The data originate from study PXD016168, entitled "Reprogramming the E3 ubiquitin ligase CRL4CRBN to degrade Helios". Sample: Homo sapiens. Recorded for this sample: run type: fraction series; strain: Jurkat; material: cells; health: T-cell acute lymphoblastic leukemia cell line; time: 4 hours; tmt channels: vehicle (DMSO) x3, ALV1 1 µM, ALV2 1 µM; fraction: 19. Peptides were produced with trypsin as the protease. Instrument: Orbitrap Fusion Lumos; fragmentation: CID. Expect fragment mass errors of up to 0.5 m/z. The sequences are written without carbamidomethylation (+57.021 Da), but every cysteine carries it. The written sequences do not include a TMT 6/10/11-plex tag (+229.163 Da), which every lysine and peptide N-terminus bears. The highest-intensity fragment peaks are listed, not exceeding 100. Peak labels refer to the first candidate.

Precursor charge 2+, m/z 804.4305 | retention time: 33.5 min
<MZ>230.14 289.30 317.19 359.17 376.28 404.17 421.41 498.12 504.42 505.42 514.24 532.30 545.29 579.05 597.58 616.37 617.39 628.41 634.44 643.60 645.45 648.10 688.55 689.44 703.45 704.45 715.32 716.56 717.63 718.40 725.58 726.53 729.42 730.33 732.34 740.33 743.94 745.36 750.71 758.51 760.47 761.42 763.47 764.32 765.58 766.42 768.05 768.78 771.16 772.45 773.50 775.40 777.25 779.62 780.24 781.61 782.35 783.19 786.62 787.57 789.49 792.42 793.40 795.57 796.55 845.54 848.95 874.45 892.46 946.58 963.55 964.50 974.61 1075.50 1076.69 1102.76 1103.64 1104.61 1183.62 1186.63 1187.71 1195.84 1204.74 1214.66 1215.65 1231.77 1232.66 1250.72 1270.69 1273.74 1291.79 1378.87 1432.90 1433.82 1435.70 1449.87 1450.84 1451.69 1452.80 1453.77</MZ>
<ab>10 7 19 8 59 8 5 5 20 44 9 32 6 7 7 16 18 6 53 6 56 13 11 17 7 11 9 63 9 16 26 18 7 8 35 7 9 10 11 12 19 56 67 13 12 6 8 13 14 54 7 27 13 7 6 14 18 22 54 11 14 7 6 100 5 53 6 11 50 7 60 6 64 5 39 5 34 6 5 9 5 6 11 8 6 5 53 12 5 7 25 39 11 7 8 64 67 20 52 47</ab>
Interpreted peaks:
| m/z | ion |
|---|---|
| 505.42 | y2 |
| 634.44 | y3 |
| 763.47 | y4 |
| 892.46 | y5 |
| 963.55 | y6 |
| 1076.69 | y7 |
| 1204.74 | y8 |
| 1291.79 | y9 |
| 317.19 | b1 |
| 404.17 | b2 |
| 532.30 | b3 |
| 645.45 | b4 |
| 716.56 | b5 |
| 845.54 | b6 |
| 974.61 | b7 |
| 1103.64 | b8 |
| 1232.66 | b9 |
| 616.37 | y3-H2O |
| 874.45 | y5-H2O |
| 1186.63 | y8-H2O |
| 1273.74 | y9-H2O |
| 628.41 | b4-NH3 |
| 1214.66 | b9-H2O |
| 289.30 | a1 |
| 504.42 | a3 |
| 376.28 | a2 or y1 |
| 617.39 | y3-NH3 or a4 |
| 795.57 | precursor-H2O 2+ |
| 717.63 | b5 M+1 |
| 764.32 | y4 M+1 |
| 964.50 | y6 M+1 |
| 1104.61 | b8 M+1 |
ID: SSQLAEEEEK 0.99
Modifications: only the fixed ones | Intensity explained: 49% | Bonds covered: 9 of 9 | Cleavage: one end was not made by the enzyme | Order taken from the database: none